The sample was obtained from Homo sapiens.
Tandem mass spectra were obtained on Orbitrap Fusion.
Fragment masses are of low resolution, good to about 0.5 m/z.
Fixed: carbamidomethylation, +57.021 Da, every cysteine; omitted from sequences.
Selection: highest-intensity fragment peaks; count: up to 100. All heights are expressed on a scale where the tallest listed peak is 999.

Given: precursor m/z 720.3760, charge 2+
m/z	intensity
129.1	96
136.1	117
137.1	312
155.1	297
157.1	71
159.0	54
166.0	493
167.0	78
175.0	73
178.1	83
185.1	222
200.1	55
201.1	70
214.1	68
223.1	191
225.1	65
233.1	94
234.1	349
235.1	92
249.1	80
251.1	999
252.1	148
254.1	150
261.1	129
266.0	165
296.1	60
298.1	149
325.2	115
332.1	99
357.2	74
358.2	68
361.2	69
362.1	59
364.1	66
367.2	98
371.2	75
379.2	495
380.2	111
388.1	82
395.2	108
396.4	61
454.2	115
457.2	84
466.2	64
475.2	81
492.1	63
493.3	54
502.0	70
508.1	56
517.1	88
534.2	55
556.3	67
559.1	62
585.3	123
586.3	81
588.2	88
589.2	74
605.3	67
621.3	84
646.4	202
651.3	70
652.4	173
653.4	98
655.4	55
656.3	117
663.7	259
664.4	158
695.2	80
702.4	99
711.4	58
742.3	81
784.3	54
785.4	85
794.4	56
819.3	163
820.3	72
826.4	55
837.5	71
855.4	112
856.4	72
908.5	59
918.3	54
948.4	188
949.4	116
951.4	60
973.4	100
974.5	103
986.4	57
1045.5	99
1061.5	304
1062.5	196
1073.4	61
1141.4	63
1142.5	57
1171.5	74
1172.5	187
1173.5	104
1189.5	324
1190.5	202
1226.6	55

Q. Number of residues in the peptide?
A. It contains 12 residues.

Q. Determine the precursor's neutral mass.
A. The neutral mass is 1438.737 Da, from (m/z − 1.00728) × 2.

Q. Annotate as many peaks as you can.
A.
251.1: b(2)
379.2: b(3)
1189.5: y(10)
137.1: y(1)-18
1061.5: y(9)
155.1: y(1)
663.7: y(11)^2
1190.5: y(10)+i
1062.5: y(9)+i
223.1: a(2)
948.4: y(8)
1172.5: y(10)-17
819.3: y(7)
254.1: y(2)
585.3: y(5)
136.1: immonium Y
656.3: y(6)
949.4: y(8)+i
325.2: y(3)
454.2: y(4)
855.4: b(7)
380.2: b(3)+i
1173.5: y(10)-17+i
233.1: b(2)-18
621.3: b(5)
475.2: b(4)-17
1171.5: y(10)-18
820.3: y(7)+i
856.4: b(7)+i
837.5: b(7)-18
361.2: b(3)-18
492.1: b(4)
711.4: precursor-18^2
986.4: b(8)
784.3: b(6)

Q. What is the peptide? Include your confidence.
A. IHQIEYAMEAVK[Label:13C(6)15N(2)]
How sure: 99%

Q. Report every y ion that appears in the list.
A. y1, y2, y3, y4, y5, y6, y7, y8, y9, y10 and y11.

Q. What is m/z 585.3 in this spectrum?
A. m/z 585.3 is due to y(5), that is, the last 5 residues (MEAVK), charge 1+.

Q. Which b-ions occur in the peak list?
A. b2, b3, b4, b5, b6, b7 and b8.